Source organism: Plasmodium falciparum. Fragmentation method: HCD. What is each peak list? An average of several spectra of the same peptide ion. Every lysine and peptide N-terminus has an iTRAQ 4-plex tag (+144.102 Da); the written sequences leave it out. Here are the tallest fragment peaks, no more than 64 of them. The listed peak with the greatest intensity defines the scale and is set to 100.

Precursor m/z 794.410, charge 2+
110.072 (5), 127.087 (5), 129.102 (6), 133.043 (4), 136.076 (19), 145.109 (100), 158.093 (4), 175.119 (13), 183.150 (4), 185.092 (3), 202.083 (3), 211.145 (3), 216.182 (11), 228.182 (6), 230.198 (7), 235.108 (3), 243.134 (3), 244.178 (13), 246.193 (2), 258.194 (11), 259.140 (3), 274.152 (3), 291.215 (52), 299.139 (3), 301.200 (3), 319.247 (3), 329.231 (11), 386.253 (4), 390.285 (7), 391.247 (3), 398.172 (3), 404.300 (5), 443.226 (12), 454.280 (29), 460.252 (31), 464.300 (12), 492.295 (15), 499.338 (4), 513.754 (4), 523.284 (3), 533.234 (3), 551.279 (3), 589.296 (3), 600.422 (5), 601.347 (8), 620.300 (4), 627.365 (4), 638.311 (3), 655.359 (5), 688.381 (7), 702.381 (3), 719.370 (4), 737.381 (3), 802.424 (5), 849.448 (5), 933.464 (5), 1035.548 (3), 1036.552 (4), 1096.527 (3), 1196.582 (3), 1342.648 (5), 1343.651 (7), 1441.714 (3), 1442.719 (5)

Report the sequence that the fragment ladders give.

Precursor (2+) at m/z 794.410: neutral mass 1586.805 Da.

y ladder (C-terminus first), start = water + proton (19.018):
y1 291.215: +272.197 = K(+144.10)
y2 454.280: +163.065 = Y
y3 601.347: +147.067 = F
y4 688.381: +87.034 = S
y5 802.424: +114.043 = N
y6 933.464: +131.040 = M
y7 1096.527: +163.063 = Y
Step from the final y ion to the whole peptide (MH+): 491.29 = residues left unassigned

The b-ion series, read from the N-terminus, with a start of 1.007 (one proton):
b1 258.194: +257.187 = L/I with the terminal +144.10
b2 329.231: +71.037 = A
b3 492.295: +163.064 = Y
b4 655.359: +163.064 = Y

IAYYMNSFYK, calculated mass 1586.805 Da, is the peptide that was matched. Caveat: nothing in these steps tells L from I.

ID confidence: near certain, 99%
Explained peaks: y1 at 291.215 | y2 at 454.280 | y3 at 601.347 | y4 at 688.381 | y5 at 802.424 | y6 at 933.464 | y7 at 1096.527 | b1 at 258.194 | b2 at 329.231 | b3 at 492.295 | b4 at 655.359 | a1 at 230.198 | a3 at 464.300 | a4 at 627.365 | int AYY at 398.172 | imm Y at 136.076 | intact tag at 145.109